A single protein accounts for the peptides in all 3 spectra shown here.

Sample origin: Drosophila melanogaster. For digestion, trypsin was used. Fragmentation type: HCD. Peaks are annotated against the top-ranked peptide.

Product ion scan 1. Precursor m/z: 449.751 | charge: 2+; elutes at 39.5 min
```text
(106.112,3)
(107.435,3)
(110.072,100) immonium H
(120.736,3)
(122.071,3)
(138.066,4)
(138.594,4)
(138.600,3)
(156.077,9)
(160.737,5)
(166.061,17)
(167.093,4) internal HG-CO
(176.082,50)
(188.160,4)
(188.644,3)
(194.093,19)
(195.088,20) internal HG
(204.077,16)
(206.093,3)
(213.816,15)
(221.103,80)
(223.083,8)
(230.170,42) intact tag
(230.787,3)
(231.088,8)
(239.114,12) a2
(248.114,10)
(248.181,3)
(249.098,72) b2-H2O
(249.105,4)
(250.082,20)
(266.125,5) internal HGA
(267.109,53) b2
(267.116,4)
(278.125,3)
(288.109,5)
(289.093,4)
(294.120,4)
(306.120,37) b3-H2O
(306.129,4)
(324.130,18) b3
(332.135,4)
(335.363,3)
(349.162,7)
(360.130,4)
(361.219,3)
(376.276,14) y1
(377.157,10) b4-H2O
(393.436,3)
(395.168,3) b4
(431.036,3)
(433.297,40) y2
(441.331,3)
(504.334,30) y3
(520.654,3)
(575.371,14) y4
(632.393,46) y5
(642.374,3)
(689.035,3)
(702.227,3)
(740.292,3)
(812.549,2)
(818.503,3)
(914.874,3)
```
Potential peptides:
#1 EHGAAGK(tmt) | 0.98

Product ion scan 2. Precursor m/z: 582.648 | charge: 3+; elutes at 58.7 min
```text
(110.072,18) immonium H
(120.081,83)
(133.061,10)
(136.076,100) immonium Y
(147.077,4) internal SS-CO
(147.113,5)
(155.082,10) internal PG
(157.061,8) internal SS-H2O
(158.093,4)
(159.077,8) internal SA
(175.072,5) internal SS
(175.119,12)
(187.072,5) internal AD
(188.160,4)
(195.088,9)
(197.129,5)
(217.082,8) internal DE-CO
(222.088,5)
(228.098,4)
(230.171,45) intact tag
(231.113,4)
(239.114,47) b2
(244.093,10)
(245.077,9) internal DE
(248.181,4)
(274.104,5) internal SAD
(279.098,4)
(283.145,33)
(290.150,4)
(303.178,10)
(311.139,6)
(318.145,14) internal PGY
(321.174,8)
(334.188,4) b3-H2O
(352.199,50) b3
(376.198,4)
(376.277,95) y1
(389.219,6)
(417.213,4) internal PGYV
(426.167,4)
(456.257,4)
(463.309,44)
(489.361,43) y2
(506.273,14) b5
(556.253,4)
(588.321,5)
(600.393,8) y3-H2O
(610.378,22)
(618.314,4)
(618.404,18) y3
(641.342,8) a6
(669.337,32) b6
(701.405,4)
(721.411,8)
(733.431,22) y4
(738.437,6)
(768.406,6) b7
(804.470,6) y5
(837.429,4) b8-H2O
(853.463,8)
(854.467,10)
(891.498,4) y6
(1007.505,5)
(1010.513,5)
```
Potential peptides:
#1 THLPGYVSSADELK(tmt) | 0.99

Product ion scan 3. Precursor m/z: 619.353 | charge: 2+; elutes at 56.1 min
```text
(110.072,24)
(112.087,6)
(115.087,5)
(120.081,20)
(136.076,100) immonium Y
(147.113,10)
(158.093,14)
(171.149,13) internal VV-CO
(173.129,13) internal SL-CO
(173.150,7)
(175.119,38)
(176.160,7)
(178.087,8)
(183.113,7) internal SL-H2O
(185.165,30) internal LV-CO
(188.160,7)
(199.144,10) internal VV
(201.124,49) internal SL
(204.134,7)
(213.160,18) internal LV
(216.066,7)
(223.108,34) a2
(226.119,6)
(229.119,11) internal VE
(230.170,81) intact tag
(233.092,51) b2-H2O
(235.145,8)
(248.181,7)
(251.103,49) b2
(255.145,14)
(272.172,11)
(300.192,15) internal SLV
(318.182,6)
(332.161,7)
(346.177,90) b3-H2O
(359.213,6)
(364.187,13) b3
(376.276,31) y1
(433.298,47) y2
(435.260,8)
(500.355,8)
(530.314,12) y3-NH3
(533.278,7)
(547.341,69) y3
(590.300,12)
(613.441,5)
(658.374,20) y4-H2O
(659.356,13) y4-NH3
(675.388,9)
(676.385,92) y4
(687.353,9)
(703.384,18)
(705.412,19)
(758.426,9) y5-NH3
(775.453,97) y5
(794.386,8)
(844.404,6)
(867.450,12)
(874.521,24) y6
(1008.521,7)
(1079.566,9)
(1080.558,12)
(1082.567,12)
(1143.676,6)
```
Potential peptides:
#1 YSLVVENGK(tmt) | 0.99

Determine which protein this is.
Peroxiredoxin-5 (Prx5, Q960M4).

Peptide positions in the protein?
THLPGYVSSADELK (82-95), EHGAAGK (120-126), YSLVVENGK (158-166).

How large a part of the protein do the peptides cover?
Out of 190 residues, 30; that is 16%.